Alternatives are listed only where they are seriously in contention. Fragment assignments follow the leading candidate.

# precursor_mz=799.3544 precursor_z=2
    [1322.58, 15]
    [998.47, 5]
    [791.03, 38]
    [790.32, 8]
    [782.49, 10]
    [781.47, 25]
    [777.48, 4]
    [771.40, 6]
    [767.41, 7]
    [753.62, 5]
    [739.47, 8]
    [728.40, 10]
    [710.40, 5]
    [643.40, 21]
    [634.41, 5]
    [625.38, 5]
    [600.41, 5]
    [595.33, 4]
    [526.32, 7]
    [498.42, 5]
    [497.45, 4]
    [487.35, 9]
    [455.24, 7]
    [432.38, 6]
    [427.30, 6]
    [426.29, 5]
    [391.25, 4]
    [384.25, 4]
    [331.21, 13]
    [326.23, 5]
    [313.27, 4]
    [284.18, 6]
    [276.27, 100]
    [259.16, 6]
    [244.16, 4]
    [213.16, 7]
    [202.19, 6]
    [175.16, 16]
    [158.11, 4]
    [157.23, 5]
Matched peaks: {"175.16": "y1", "276.27": "y2", "391.25": "y3", "634.41": "y5", "781.47": "y6", "998.47": "y8", "244.16": "b2", "487.35": "b4", "600.41": "b5", "1322.58": "b11", "157.23": "y1-H2O", "259.16": "y2-NH3", "790.32": "parent-H2O++", "782.49": "y6 isotope"}
Top candidate: RSNEIC(cam)GFNEDTR
Conf.: 99%
Modified residues: carbamidomethylation on C6
Formula: C63H100N22O25S
Monoisotopic mass: 1596.6951 Da
Explained intensity: 52%
Bonds covered: 8 of 12
Measured neutral mass: 1596.694 Da
Residues the ladder does not order: R1-S2, N3-E4, C6-G7, N9-E10

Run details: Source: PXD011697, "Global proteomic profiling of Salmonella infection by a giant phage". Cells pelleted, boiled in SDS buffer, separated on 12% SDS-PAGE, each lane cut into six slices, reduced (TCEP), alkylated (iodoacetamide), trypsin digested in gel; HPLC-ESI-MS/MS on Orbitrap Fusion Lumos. Experimental condition: organism: Salmonella enterica serovar Typhimurium; material: cells; medium: M9CA medium with glucose. Enzyme: trypsin. Acquisition instrument: Orbitrap Fusion Lumos. Fragment masses are of low resolution, good to about 0.5 m/z.